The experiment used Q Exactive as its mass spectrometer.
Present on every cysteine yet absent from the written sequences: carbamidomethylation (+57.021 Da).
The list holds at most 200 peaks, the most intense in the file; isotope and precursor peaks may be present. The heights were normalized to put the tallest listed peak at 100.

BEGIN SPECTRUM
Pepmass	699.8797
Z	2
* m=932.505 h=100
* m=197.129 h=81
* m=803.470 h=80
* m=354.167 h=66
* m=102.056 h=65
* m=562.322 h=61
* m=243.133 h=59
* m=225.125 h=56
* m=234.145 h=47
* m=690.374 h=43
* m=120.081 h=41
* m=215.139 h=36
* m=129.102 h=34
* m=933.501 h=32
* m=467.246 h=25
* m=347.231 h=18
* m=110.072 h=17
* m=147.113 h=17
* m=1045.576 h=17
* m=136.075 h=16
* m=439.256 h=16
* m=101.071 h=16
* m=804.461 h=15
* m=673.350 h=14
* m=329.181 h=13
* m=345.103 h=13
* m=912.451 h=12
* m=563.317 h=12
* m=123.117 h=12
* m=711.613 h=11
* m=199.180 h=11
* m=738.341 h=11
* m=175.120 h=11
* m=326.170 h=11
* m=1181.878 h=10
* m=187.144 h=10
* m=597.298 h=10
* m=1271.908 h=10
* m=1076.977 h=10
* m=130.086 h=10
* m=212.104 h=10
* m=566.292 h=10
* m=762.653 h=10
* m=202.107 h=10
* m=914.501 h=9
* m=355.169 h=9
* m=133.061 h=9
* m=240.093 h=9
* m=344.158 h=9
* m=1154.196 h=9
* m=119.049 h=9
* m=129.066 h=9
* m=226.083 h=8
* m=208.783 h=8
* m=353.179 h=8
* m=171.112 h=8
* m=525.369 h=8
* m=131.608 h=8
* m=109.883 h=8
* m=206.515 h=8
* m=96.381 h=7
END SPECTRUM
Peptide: [Dehydrated]-ELEIELQSQLSK
Chance of being right: 99%
Chemical formula: C61H103N15O22
Monoisotopic mass: 1397.7402 Da
Residues whose order the peaks leave open: E1-L2, S8-Q9
Fragment matches: imm(Q) 101.071, imm(E) 102.056, y1-18 129.102, y1-17 130.086, y1 147.113, a2 197.129, LE-28 internal 215.139, b2 225.125, y2 234.145, LE internal 243.133, a3 326.170, LQS internal 329.181, QSQ internal 344.158, y3 347.231, b3 354.167, b3 iso1 355.169, a4 439.256, b4 467.246, y5 562.322, y5 iso1 563.317, y6-17 673.350, y6 690.374, y7 803.470, y7 iso1 804.461, y8-18 914.501, y8 932.505, y8 iso1 933.501, y9 1045.576